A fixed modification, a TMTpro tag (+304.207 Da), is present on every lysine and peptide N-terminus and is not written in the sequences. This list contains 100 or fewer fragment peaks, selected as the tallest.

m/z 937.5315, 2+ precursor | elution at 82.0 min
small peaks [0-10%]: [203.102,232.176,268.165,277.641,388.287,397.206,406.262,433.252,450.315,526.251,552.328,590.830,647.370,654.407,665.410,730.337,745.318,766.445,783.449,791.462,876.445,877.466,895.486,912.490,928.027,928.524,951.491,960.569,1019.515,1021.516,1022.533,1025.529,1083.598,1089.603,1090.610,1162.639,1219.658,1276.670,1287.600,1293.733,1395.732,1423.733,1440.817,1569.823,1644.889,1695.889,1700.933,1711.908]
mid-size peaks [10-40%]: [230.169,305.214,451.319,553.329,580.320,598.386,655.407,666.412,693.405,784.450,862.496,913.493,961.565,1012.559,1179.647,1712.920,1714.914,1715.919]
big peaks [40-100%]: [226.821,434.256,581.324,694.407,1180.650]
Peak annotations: internal-PAV (268.165); tag ion (305.214); internal-PAVE (397.206); a1 (406.262); b1 (434.256); y1 (451.319); internal-PAVEE (526.251); a2 (553.329); b2 (581.324); y8^2+ (590.830); y2 (598.386); y9^2+ (647.370); y3 (655.407); a3 (666.412); b3 (694.407); y4-H2O (766.445); y4 (784.450); b4 (791.462); b5 (862.496); y5-H2O (895.486); y5 (913.493); precursor-H2O^2+ (928.524); b6 (961.565); y6 (1012.559); y7 (1083.598); b7 (1090.610); y8-H2O (1162.639); y8 (1180.650); b8 (1219.658); b9 (1276.670); y9 (1293.733); b10 (1423.733)
Best candidate: EFIPAVEEGFK
Match confidence: secure, 99%
Precursor error: +0.1 ppm; Cleavages seen: 10 of 10; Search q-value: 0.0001; Source protein: Elongation factor G 2 (fusA2, Q6MP77); Stretches of unproven order: none

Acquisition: Material from Bdellovibrio bacteriovorus HD100 was analysed. The sample: strain: HD100 and K-12 MG1655; material: cell pellet; genotype: wild type; medium: Ca/HEPES buffer. Proteins were subjected to digestion with trypsin. Which instrument? Orbitrap Fusion Lumos.